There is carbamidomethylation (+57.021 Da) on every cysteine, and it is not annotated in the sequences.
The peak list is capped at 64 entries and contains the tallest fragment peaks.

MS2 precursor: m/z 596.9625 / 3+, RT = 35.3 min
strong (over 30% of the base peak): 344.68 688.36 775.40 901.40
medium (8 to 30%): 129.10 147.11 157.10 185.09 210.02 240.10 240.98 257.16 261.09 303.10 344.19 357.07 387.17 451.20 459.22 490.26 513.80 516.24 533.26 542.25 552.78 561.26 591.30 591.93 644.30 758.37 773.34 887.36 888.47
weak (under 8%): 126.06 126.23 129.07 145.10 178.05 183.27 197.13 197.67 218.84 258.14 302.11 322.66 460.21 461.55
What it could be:
#1 KSGADGQEQLSPTSQQK, near certain
Mods: none | Formula: C72H121N23O30 | Theoretical neutral mass: 1787.8650 Da | Intensity explained: 70% | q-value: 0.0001 | Organism: Drosophila melanogaster | Observed mass: 1787.866 Da
Fragment assignments: 129.07 internal GA; 129.10 y1-H2O; 147.11 y1; 157.10 internal SP-CO; 185.09 internal SP; 257.16 y2-H2O; 258.14 y2-NH3; 322.66 b7++; 344.19 b4; 344.68 y6++; 387.17 b8++; 451.20 b9++; 459.22 b5; 490.26 y4; 516.24 b6; 542.25 b11-H2O++; 591.30 y5; 644.30 b7; 688.36 y6; 758.37 y7-NH3; 773.34 b8; 775.40 y7; 888.47 y8; 901.40 b9

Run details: In terms of species, the sample is from Drosophila melanogaster. Recorded for this sample: material: whole adult flies; extract: anti-GFP immunoprecipitate. The sample was digested using trypsin. Which instrument? Q Exactive.